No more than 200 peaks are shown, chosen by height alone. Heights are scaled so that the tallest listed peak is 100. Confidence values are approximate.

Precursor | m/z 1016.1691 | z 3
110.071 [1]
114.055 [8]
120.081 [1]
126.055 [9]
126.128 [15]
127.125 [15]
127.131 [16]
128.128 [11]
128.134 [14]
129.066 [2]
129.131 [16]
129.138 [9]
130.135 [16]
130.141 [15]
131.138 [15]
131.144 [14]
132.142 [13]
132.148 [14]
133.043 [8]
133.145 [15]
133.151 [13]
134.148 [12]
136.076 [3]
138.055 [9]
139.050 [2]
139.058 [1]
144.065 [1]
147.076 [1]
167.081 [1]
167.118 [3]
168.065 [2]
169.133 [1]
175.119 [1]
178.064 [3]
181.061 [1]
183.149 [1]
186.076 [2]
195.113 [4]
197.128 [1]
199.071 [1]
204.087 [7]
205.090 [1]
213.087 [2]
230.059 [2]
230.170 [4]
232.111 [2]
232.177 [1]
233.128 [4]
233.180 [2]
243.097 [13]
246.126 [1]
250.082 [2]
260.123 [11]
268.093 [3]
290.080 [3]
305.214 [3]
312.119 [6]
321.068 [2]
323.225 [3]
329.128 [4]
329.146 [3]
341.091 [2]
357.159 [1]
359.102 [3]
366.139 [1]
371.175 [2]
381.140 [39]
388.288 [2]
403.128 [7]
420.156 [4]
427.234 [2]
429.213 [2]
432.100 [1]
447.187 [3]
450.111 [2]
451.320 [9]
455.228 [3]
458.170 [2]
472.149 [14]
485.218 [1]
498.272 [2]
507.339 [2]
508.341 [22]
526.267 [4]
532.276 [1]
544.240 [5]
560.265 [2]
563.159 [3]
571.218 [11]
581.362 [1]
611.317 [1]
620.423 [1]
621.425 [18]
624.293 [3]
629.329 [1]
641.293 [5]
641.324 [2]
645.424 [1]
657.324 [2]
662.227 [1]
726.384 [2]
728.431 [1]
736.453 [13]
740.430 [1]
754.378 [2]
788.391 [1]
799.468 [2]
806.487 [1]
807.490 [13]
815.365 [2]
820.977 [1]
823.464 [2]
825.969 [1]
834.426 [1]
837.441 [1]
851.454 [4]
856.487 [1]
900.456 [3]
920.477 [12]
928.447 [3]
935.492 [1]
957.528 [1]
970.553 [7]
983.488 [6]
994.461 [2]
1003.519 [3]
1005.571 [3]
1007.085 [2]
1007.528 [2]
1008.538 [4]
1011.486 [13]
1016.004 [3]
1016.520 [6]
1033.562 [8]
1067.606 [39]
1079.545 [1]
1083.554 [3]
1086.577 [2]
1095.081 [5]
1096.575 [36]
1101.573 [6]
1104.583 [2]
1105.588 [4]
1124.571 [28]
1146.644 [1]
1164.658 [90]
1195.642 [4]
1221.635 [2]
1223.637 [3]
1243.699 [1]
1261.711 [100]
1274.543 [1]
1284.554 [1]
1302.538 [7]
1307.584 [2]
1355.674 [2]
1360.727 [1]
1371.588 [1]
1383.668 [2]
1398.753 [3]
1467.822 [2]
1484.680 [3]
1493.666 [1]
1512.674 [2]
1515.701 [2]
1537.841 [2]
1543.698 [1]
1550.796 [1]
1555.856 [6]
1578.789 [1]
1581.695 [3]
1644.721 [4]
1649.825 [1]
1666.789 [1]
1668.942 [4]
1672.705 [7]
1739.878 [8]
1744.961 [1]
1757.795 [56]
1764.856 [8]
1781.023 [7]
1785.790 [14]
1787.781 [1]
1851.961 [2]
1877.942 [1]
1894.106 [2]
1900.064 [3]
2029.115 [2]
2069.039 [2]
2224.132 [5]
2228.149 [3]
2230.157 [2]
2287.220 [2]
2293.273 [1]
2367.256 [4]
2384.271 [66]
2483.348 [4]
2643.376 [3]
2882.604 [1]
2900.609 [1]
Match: [Acetyl]-AEC[Carbamidomethyl]C[Carbamidomethyl]VPVC[Carbamidomethyl]QRPIC[Carbamidomethyl]IPPPYADLGK[TMTpro]
Certainty: very high
PTMs: acetylation on the N-terminus, carbamidomethylation on C3, carbamidomethylation on C4, carbamidomethylation on C8, carbamidomethylation on C13 and a TMTpro tag on K23; Elemental formula: C126[13C]7H213N33[15N]2O38S4; Bond coverage: 19 of 22; Order not fixed by the main ion series: P6-V7, Q9-R10, P11-I12
Identified fragments: y9 1261.711, y8 1164.658, a14 1757.795, y7 1067.606, y2 508.341, y3 621.425, tag reporter 129.131, tag reporter 127.131, tag reporter 130.135, tag reporter 126.128, tag reporter 131.138, tag reporter 130.141, tag reporter 127.125, tag reporter 133.145, b14 1785.790, tag reporter 132.148, tag reporter 128.134, tag reporter 131.144, b2 243.097, tag reporter 132.142, y4 736.453, y5 807.490, tag reporter 133.151, tag reporter 134.148, tag reporter 128.128, y1 451.320, tag reporter 129.138, imm(C(cam)) 133.043, b1 114.055, b3 403.128, b13 1672.705, b10 1302.538, y6 970.553, int(PPYAD) 544.240, y16²⁺ 1095.081, int(PPPYAD) 641.293, y18-H2O 2367.256, a13 1644.721, int(PPPYA) 526.267, int(PP) 195.113, int(PYAD) 447.187, int(PPPY) 455.228, imm(Y) 136.076, intact tag 305.214, int(PP-CO) 167.118, int(EC[Carbamidomethyl]) 290.080, a12 1484.680, b4 563.159, int(C[Carbamidomethyl]C[Carbamidomethyl]) 321.068, b12 1512.674, y15 2029.115, int(PIC[Carbamidomethyl]) 371.175, int(EC[Carbamidomethyl]C[Carbamidomethyl]) 450.111, int(PPYA) 429.213, int(PPYADL) 657.324, int(VP-CO) 169.133, int(C[Carbamidomethyl]VP) 357.159, int(PVC[Carbamidomethyl]Q) 485.218, b5 662.227, int(VP) 197.128, y9-H2O 1243.699, int(EC[Carbamidomethyl]C[Carbamidomethyl]-H2O) 432.100, y8-H2O 1146.644, a10 1274.543, y13 1744.961

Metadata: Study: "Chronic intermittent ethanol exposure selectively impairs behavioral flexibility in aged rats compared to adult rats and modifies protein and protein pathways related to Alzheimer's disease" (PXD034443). Source organism: Rattus norvegicus. The digest was prepared with trypsin. Data were collected on Q Exactive HF.